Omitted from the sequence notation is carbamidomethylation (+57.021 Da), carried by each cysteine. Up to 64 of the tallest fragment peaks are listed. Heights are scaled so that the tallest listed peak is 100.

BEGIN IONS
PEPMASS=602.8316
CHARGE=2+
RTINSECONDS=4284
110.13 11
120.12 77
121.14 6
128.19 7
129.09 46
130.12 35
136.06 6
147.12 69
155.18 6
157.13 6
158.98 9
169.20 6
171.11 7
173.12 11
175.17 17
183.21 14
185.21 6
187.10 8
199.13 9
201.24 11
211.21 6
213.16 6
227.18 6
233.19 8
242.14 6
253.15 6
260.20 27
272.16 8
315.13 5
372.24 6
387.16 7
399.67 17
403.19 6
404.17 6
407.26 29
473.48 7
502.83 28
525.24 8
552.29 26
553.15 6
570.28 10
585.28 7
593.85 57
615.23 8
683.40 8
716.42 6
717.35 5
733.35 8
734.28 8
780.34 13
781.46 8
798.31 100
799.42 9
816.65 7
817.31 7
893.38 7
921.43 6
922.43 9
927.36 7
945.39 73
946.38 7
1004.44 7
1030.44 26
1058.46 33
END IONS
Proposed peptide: (+42.01)-LREELDFLK [more likely than not]
Fragment ions: 147.12: y1, 260.20: y2, 407.26: y3, 893.38: y7, 525.24: y8²⁺, 570.28: b4, 683.40: b5, 798.31: b6, 399.67: b6²⁺, 945.39: b7, 1058.46: b8, 129.09: y1-H2O, 242.14: y2-H2O, 552.29: b4-H2O, 780.34: b6-H2O, 927.36: b7-H2O, 128.19: a1, 593.85: precursor-H2O²⁺, 120.12: immonium F, 781.46: b6-H2O 13C, 799.42: b6 13C, 946.38: b7 13C

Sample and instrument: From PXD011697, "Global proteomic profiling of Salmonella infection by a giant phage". This sample is of Salmonella phage SPN3US origin. Recorded for this sample: material: cells; medium: M9CA medium with glucose. Proteins were cut into peptides with trypsin. Instrument | Orbitrap Fusion Lumos. Low-resolution MS/MS; allow 0.5 m/z on fragment masses.